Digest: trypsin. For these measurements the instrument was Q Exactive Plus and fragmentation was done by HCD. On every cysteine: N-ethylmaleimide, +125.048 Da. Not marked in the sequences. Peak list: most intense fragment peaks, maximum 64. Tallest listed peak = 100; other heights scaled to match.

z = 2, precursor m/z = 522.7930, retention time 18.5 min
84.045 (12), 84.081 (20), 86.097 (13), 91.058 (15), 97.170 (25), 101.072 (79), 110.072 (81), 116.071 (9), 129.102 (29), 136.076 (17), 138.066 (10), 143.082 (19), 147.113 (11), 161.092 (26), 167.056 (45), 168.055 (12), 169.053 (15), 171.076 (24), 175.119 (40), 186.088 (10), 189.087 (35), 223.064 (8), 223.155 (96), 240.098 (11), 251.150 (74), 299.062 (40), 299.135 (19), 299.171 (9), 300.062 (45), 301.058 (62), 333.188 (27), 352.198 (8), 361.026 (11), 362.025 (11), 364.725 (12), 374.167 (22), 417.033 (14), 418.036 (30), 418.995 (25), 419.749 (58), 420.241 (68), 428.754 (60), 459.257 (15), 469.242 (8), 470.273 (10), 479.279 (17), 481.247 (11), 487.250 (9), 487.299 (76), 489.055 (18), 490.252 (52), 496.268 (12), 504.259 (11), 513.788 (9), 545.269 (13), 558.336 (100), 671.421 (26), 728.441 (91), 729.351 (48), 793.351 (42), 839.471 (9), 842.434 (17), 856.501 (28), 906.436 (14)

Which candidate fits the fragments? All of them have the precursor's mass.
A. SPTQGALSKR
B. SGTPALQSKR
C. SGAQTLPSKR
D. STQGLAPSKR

Select D (STQGLAPSKR).

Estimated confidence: confident
Peak identities: imm(Q-NH3) (84.045) | imm(K-NH3) (84.081) | imm(L/I) (86.097) | imm(Q) (101.072) | a2 (161.092) | b2-H2O (171.076) | y1 (175.119) | int. QG (186.088) | b2 (189.087) | b3-H2O (299.135) | int. QGL (299.171) | y7++ (364.725) | b4 (374.167) | y8-H2O++ (419.749) | y8-NH3++ (420.241) | y8++ (428.754) | a5 (459.257) | b5-H2O (469.242) | y4-NH3 (470.273) | y9++ (479.279) | b5 (487.250) | y4 (487.299) | parent-H2O++ (513.788) | y5 (558.336) | y6 (671.421) | y7 (728.441) | y8-NH3 (839.471) | y8 (856.501)
Further peaks fit a co-eluting peptide: HITM[Oxidation]PDGTR/2 at m/z 522.25, with b2 (251.150) | y3 (333.188) | b3 (352.198) | y5 (545.269) | y7 (793.351) | y8 (906.436)